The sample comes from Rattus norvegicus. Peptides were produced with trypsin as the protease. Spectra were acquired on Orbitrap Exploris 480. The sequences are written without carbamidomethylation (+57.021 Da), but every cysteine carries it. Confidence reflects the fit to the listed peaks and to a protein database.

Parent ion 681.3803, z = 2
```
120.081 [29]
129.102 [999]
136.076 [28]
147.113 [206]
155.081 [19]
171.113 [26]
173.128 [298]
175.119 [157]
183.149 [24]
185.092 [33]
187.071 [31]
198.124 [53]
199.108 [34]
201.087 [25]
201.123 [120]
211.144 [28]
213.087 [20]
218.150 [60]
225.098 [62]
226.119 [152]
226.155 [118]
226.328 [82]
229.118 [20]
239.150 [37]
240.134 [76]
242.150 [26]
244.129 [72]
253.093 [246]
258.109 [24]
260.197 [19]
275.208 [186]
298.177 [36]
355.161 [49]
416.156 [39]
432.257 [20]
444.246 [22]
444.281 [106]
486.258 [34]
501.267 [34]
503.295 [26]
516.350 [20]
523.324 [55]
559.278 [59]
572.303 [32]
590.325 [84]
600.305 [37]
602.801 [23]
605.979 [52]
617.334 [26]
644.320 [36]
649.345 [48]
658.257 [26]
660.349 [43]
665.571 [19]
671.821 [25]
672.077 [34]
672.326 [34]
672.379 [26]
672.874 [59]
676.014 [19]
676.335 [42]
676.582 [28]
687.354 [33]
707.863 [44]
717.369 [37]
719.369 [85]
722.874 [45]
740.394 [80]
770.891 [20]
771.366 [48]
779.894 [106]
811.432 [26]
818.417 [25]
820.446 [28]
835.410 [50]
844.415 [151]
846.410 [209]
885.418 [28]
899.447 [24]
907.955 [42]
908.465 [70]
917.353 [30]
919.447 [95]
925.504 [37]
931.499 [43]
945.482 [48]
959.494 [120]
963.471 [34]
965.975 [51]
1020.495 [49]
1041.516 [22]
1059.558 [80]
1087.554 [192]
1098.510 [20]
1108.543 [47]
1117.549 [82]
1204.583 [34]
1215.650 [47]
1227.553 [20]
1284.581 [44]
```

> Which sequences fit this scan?
1. RNEFLGELQKK, 99%

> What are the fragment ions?
120.081 imm F; 129.102 y1-18; 147.113 y1; 275.208 y2; 516.350 y4; 660.349 b5; 672.379 parent-18^2; 717.369 b6; 818.417 a7; 846.410 b7; 931.499 a8; 959.494 b8; 1059.558 a9; 1087.554 b9; 1215.650 b10
Looks chimeric with: SLSDPKPLSPTAEESAKER, 3+, precursor 681.35. Ions: 175.119 y1; 201.123 b2; 432.257 y3; 503.295 y4; 590.325 y5; 719.369 y6; 919.447 y8; 925.504 b9; 1020.495 y9; 1117.549 y10; 1204.583 y11